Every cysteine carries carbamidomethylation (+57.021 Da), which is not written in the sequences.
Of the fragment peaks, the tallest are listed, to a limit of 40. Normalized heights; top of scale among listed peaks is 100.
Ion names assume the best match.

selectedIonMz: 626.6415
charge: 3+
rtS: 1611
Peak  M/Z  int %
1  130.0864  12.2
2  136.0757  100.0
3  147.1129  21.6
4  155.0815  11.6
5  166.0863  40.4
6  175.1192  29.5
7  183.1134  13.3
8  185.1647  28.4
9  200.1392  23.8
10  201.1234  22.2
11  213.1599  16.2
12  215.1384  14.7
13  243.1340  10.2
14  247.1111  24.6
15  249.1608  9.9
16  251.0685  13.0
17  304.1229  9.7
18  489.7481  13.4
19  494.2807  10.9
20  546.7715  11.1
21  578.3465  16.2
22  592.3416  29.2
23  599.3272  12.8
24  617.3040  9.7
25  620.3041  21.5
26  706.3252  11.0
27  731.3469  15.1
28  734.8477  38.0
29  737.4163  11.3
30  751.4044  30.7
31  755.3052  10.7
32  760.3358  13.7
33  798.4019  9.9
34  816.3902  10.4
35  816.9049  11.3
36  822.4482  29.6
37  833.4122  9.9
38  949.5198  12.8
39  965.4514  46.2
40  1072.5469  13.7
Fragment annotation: 130.09 [y1-17], 136.08 [Y immonium], 147.11 [y1], 183.11 [b2-64], 200.14 [y2-18], 201.12 [y2-17], 247.11 [b2], 822.45 [y7], 1072.55 [y9]
Ranking:
1) VM(+15.99)YPGLESYPQHELAK (0.90)
Elemental formula: C85H128N20O26S; Precursor mass error: -0.1 ppm; Bond coverage: 4 of 15

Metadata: The analysed material came from Pocillopora acuta. The sample: material: whole larvae (pool of 10); time: planula larva. The digest was prepared with trypsin. Acquisition details: instrument Q Exactive HF, fragmentation HCD.